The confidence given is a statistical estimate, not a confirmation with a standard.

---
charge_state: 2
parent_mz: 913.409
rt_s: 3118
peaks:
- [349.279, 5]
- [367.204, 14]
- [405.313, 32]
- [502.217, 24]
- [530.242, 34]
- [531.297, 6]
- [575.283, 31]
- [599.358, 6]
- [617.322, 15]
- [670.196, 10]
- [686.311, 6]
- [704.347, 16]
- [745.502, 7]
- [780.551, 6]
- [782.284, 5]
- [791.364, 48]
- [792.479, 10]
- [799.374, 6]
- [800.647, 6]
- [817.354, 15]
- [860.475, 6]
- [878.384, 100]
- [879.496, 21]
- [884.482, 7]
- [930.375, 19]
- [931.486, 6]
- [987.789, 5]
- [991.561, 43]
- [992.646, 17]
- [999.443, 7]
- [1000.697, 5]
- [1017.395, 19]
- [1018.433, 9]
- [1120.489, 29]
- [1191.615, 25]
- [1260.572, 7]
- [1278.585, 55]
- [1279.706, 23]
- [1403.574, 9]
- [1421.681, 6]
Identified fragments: [(575.283, "y5+"), (704.347, "y6+ +E"), (791.364, "y7+ +S"), (878.384, "y8+ +S"), (1120.489, "y10+ +EL"), (1278.585, "y12+ +SA"), (1421.681, "b14+"), (686.311, "y6-H2O+"), (1260.572, "y12-H2O+"), (530.242, "b5-H2O+"), (817.354, "b8-H2O+")]
Top hit: EPTGYSAELSSEGIRDD
Confidence: 90%
Chemical formula: C75H116N20O33; Theoretical neutral mass: 1824.8014 Da; Bond coverage: 7 of 16; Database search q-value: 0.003; Protein match: Ezrin (EZR, P15311); Residues: 495-511; Protein's organism: Homo sapiens; Observed mass: 1824.803 Da; Order not fixed by the main ion series: E1-Y5, S6-A7, E8-L9, G13-I14, R15-D17

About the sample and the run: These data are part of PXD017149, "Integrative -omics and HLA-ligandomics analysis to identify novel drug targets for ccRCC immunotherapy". The analysed material came from Homo sapiens. Conditions of this sample: material: tumor tissue; clinical group: clear cell renal cell carcinoma; extract: HLA class II peptides (Tü39 and L243 immunoprecipitation). Peptides analyzed as is, no protease digest. The instrument in this experiment was LTQ Orbitrap; ions were fragmented by CID.